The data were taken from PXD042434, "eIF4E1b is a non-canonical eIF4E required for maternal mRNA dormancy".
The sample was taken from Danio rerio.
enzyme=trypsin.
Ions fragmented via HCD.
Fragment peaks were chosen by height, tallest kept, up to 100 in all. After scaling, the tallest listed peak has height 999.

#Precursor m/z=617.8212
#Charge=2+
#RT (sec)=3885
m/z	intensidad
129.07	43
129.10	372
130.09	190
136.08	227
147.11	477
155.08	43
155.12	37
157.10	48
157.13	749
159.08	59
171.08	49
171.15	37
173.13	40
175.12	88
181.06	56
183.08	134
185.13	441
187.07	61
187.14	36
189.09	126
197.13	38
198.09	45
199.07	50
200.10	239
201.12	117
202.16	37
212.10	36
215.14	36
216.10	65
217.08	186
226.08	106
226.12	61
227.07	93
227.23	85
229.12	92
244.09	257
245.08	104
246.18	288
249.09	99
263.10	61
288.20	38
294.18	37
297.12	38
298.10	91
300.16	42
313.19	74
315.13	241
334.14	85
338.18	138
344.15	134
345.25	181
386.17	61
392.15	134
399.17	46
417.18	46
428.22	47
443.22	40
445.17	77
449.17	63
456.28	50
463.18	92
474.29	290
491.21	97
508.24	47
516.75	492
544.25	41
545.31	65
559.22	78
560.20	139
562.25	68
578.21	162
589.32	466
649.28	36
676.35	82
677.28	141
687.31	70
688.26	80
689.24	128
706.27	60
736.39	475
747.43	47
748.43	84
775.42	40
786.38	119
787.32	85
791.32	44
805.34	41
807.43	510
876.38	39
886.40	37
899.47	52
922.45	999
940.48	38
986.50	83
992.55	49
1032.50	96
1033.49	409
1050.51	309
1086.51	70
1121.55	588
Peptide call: IAQDAFDEVVK
Probability: 99%
PTMs: none
Chemical formula: C55H87N13O19
Matched intensity: 70%
Bonds covered: 10 of 10
From protein: Formin-like protein 2 isoform X1 (fmnl2a, A0AC58GFM2)
Position in protein: 976-986
Protein's organism: Danio rerio
Observed mass: 1233.628 Da
Residues whose order the peaks leave open: none
What each peak is:
129.10,y1-H2O
130.09,y1-NH3
147.11,y1
157.13,a2
159.08,int DA-CO
185.13,b2
187.07,int DA
200.10,int AQ
201.12,int EV-CO
216.10,int QD-CO
217.08,int DE-CO
227.07,int DE-H2O
229.12,int EV
244.09,int QD
245.08,int DE
246.18,y2
263.10,int FD
313.19,b3
315.13,int AQD
334.14,int DAF
344.15,int DEV
345.25,y3
386.17,int AQDA
392.15,int FDE
428.22,b4
443.22,int DEVV
449.17,int DAFD
456.28,y4-H2O
463.18,int AFDE
474.29,y4
491.21,int FDEV
516.75,y9-H2O(2+)
589.32,y5
736.39,y6
807.43,y7
922.45,y8
1032.50,y9-H2O
1033.49,y9-NH3
1050.51,y9
1121.55,y10